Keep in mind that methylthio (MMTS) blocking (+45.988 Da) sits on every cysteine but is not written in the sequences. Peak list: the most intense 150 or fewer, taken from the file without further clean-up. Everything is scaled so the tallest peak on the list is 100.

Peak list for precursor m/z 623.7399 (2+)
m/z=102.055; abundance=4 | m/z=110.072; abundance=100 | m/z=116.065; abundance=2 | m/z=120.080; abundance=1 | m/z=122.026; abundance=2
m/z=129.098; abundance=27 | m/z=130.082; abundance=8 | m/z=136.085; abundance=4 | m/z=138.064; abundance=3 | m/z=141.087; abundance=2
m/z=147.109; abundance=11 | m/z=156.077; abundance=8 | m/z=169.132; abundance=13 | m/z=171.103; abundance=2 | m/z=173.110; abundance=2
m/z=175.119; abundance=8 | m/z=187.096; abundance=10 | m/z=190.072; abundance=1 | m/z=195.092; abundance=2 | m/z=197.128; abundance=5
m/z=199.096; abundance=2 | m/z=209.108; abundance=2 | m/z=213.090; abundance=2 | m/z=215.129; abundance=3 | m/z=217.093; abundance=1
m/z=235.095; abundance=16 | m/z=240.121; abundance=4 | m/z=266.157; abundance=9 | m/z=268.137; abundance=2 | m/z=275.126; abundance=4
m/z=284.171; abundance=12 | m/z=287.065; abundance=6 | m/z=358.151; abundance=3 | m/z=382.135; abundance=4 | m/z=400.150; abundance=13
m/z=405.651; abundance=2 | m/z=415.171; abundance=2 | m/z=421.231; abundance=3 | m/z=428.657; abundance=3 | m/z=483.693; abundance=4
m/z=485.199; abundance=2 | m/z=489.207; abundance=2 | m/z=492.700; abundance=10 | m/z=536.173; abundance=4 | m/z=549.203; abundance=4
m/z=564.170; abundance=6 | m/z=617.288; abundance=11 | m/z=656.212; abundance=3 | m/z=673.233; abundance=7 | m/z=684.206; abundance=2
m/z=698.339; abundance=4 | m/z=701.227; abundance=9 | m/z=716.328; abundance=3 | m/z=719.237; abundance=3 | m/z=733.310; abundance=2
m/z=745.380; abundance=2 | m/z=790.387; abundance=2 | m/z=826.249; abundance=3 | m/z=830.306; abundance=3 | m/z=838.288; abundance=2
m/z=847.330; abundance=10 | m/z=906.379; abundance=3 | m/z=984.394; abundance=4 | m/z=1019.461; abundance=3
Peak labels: 284.171 (y2 +HK); 421.231 (y3 +H); 268.137 (y4^2 +N); 698.339 (y5 +Y); 847.330 (y6 +C); 984.394 (y7 +H); 492.700 (y7^2); 400.150 (b3 +CIH); 826.249 (b6 +CYN); 830.306 (y6-17); 382.135 (b3-18); 235.095 (a2); 275.126 (HH internal); 287.065 (HC internal); 415.171 (YNH internal); 564.170 (HCYN internal); 110.072 (imm H)
Best hit: CIHCYNHHK
Assignment confidence: very high
Modifications: only the fixed ones
Elemental formula: C51H75N17O12S4
Calculated mass: 1245.4664 Da
Stretches of unproven order: C1-I2, H8-K9

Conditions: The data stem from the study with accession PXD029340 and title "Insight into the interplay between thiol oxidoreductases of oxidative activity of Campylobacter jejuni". Organism of origin: Campylobacter jejuni subsp. jejuni 81116. Periplasmic extracts (TSE osmotic shock), TCA precipitation, TCEP reduction, MMTS blocking, trypsin digestion, Oasis SPE; nanoAcquity UPLC BEH C18 (160 min ACN gradient) coupled to Q Exactive; pooled samples also measured in three m/z ranges. The sample: strain: 81116; genome: CP000814; material: cells; extract: periplasmic proteins (osmotic shock, TCA precipitation); medium: BHI with 5% fetal bovine serum; time: 16-18 h; setting: microaerobic, 37 °C. Proteins were cut into peptides with trypsin. The instrument in this experiment was Q Exactive.